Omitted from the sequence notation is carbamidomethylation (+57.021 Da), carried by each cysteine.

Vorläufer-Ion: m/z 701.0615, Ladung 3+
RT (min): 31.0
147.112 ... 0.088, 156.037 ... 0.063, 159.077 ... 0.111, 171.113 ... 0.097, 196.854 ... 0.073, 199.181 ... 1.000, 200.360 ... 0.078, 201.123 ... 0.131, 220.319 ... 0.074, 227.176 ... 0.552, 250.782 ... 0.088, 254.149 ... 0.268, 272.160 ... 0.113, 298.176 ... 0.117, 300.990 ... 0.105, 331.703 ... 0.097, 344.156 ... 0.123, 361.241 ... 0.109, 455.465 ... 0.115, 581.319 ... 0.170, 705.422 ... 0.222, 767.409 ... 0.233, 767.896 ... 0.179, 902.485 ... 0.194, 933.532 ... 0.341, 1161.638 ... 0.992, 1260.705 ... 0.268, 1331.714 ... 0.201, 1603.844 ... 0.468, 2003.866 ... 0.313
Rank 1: LIASIASNAVDIVEKTDLTK, probable
Mods: none; Monoisotopic mass: 2100.1678 Da; Mass error: -2.4 ppm; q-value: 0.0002; Protein match: Cytochrome b-c1 complex reductase subunit, mitochondrial (COR1, A0A1D8PP59); Protein positions: 107-126; Taxon: Candida albicans; Neutral mass: 2100.163 Da
Peak annotations:
147.112 ... 0.088 y1, 156.037 ... 0.063 unknown, 159.077 ... 0.111 internal AS, 171.113 ... 0.097 internal AV, 196.854 ... 0.073 unknown, 199.181 ... 1.000 a2, 200.360 ... 0.078 unknown, 201.123 ... 0.131 internal SI, 220.319 ... 0.074 unknown, 227.176 ... 0.552 b2, 250.782 ... 0.088 unknown, 254.149 ... 0.268 internal IAS-H2O, 272.160 ... 0.113 internal IAS, 298.176 ... 0.117 unknown, 300.990 ... 0.105 unknown, 331.703 ... 0.097 unknown, 344.156 ... 0.123 internal ASNA, 361.241 ... 0.109 y3, 455.465 ... 0.115 unknown, 581.319 ... 0.170 y10²⁺, 705.422 ... 0.222 y6, 767.409 ... 0.233 unknown, 767.896 ... 0.179 unknown, 902.485 ... 0.194 y17²⁺, 933.532 ... 0.341 y8, 1161.638 ... 0.992 y10, 1260.705 ... 0.268 y11, 1331.714 ... 0.201 unknown, 1603.844 ... 0.468 y15, 2003.866 ... 0.313 unknown

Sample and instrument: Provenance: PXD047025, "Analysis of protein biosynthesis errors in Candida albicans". Organism of origin: Candida albicans. Recorded for this sample: strain: T0; genotype: wild type; material: cells; medium: YPD; time: exponential phase (OD 1.0-1.5). Enzyme used for proteolysis: trypsin. These spectra were measured on Q Exactive.